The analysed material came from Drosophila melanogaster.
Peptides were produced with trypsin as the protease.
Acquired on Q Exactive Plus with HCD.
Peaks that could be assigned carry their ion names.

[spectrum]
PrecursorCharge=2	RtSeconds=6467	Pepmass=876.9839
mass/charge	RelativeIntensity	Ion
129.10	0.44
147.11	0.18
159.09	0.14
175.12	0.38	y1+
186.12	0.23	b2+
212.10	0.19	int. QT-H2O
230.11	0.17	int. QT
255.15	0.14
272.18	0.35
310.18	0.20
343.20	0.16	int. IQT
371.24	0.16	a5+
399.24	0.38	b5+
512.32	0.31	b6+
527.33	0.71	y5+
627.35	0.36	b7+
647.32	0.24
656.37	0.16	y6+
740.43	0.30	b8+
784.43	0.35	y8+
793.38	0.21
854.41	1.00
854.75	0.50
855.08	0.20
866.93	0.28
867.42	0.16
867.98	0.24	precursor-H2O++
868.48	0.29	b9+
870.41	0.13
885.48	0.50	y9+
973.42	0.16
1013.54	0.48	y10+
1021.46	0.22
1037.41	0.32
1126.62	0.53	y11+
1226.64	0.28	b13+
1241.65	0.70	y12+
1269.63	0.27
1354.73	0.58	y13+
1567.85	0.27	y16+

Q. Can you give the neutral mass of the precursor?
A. It comes to 1751.953 Da, via (m/z − 1.00728) × 2.

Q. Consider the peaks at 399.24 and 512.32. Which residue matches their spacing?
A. It works out to 113.08, which fits leucine or isoleucine (L/I) (residue mass 113.08).

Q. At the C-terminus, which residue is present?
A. R, that is, arginine.

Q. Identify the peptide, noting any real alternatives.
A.
1. GKGGVIDIQTGAEPGVVR - confident

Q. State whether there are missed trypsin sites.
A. 1 missed, following K2.